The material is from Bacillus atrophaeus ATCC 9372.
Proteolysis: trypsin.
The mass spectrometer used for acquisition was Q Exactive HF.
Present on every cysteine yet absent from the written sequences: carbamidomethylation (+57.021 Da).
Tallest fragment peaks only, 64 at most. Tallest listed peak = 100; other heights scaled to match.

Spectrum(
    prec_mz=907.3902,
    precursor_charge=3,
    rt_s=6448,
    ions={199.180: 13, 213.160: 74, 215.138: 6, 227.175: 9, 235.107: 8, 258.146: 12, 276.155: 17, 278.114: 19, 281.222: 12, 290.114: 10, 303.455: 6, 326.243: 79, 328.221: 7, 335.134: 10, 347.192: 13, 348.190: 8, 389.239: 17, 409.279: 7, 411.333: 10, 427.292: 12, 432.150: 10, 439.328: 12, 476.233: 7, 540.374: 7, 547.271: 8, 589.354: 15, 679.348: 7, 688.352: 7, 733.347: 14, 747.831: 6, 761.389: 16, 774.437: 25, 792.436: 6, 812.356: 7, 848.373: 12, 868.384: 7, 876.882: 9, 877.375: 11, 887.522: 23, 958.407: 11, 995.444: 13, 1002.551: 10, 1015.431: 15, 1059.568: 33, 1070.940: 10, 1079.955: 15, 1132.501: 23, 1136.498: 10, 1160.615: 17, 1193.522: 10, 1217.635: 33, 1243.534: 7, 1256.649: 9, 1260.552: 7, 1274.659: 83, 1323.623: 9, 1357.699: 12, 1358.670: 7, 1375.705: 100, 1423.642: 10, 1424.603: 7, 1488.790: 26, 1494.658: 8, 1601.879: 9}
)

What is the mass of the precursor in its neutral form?
2719.149 Da = 3 × (m/z − 1.00728).

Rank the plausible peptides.
* GNYNLENYEEAYQHFDWAEAEK (near certain)

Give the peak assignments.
{"258.146": "y2-H2O", "276.155": "y2", "335.134": "b3", "347.192": "y3", "432.150": "b4-NH3", "476.233": "y4", "547.271": "y5", "733.347": "y6", "747.831": "y12++", "812.356": "y13++", "848.373": "y7", "876.882": "y14++", "958.407": "y15++", "995.444": "y8", "1015.431": "y16++", "1070.940": "y17-H2O++", "1079.955": "y17++", "1132.501": "y9", "1136.498": "y18++", "1193.522": "y19++", "1243.534": "y10-NH3", "1260.552": "y10", "1423.642": "y11", "1494.658": "y12"}

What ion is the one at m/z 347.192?
The ion observed at m/z 347.192 is y3. It represents the last 3 residues (AEK), charge 1+.